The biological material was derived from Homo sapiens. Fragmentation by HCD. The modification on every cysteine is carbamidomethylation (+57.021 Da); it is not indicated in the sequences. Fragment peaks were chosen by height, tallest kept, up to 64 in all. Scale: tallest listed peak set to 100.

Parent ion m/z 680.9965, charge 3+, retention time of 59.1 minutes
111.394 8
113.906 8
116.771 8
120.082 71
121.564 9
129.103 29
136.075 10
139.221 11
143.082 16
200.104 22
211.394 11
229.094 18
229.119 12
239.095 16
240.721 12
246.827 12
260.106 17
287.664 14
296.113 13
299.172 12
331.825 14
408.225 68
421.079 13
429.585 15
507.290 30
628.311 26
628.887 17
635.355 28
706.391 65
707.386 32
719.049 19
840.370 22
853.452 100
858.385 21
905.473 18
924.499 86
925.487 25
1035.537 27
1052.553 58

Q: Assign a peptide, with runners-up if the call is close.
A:
1) AAQEDLETMQAFAQVFNK (confident)

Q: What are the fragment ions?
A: immonium F = 120.082, y1-H2O+ = 129.103, b2+ = 143.082, internal AQ = 200.104, internal DL = 229.119, internal MQ = 260.106, internal AQV = 299.172, y3+ = 408.225, y4+ = 507.290, y5+ = 635.355, y6+ = 706.391, b8-H2O+ = 840.370, y7+ = 853.452, b8+ = 858.385, y8+ = 924.499, y9-NH3+ = 1035.537, y9+ = 1052.553